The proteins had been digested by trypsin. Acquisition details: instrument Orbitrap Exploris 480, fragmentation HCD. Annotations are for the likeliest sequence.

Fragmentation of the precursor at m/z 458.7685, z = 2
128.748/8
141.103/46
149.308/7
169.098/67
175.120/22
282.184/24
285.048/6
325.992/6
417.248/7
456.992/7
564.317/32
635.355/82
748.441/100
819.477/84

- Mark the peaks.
  y1 175.120 | y3 417.248 | y4 564.317 | y5 635.355 | y6 748.441 | y7 819.477 | b2 169.098 | b3 282.184 | a2 141.103

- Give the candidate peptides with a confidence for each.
  PALAFLER
Confidence: 0.99